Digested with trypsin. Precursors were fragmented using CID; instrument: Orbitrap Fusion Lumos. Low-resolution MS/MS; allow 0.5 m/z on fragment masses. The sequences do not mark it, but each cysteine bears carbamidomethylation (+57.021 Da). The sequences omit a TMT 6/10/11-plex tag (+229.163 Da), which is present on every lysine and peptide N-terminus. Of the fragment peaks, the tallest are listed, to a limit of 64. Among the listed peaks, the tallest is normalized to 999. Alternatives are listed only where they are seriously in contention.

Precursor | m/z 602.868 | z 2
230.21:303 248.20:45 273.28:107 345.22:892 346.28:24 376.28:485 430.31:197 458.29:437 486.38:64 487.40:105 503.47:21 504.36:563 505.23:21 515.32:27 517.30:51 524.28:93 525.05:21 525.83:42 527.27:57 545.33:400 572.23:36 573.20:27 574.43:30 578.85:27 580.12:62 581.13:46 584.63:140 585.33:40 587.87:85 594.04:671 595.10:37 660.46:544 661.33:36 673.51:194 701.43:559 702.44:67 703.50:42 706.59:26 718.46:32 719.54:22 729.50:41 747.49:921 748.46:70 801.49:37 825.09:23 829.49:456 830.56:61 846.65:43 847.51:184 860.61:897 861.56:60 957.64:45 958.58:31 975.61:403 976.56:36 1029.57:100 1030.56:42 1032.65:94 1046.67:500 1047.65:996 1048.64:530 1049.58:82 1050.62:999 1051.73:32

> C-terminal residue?
Lysine, i.e. K.

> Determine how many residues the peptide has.
7 residues long.

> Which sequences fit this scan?
DLSGVQK
Confidence: fairly high

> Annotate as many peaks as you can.
b1 = 345.22; y1 = 376.28; a2 = 430.31; b2 = 458.29; y2-H2O = 486.38; y2-NH3 = 487.40; y2 = 504.36; y2+i = 505.23; a3 = 517.30; b3-H2O = 527.27; b3 = 545.33; p-H2O^2 = 594.04; y4 = 660.46; y4+i = 661.33; a5 = 673.51; b5 = 701.43; b5+i = 702.44; y5-H2O = 729.50; y5 = 747.49; y5+i = 748.46; a6 = 801.49; b6 = 829.49; b6+i = 830.56; y6 = 860.61; y6+i = 861.56